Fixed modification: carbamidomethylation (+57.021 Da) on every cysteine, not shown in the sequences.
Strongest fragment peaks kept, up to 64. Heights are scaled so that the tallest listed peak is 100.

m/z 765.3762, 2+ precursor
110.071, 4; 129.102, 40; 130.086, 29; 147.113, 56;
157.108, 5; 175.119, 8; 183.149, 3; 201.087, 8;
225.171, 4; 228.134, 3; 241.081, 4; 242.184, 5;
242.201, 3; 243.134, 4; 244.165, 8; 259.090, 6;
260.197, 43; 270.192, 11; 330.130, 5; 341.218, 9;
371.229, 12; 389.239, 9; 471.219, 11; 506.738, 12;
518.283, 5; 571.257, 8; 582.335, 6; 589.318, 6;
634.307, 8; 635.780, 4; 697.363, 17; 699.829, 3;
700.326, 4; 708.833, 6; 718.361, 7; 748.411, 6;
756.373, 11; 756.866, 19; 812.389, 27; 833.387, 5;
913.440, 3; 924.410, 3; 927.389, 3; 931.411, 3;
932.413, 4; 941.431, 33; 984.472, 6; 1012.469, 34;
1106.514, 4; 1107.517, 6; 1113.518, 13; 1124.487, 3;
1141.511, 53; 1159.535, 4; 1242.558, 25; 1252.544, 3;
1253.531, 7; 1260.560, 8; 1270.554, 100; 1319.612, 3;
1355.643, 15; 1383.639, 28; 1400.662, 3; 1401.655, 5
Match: RLPSQDDEAEELK (prob. 99%)
Formula: C63H104N18O26
Theoretical neutral mass: 1528.7369 Da
Cleavages seen: 9 of 12
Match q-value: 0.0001
Measured neutral mass: 1528.738 Da
Residues whose order the peaks leave open: R1-L2, P3-Q5
Fragment ions:
y1	147.11
y2	260.20
y3	389.24
y4	518.28
y5	589.32
y6	718.36
y7	833.39
y11	1260.56
b2	270.19
b5	582.34
b6	697.36
b7	812.39
b8	941.43
b8++	471.22
b9	1012.47
b9++	506.74
b10	1141.51
b10++	571.26
b11	1270.55
b11++	635.78
b12	1383.64
y1-H2O	129.10
y1-NH3	130.09
y2-H2O	242.18
y3-H2O	371.23
y11-H2O	1242.56
y12-H2O	1355.64
b8-NH3	924.41
b10-NH3	1124.49
b11-H2O	1252.54
b11-NH3	1253.53
a2	242.20
a8	913.44
a9	984.47
a10	1113.52
p-H2O++	756.37
p-NH3++	756.87
int(EA)	201.09
int(EE-H2O)	241.08
int(EL)	243.13
int(EE)	259.09
int(EAE)	330.13

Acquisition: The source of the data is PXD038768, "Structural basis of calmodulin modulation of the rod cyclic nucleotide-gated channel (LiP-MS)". The sample material stems from Bos taurus. Recorded for this sample: material: rod outer segment membranes. The proteins had been digested by trypsin. Note that the data were acquired on Orbitrap Exploris 480 with HCD fragmentation.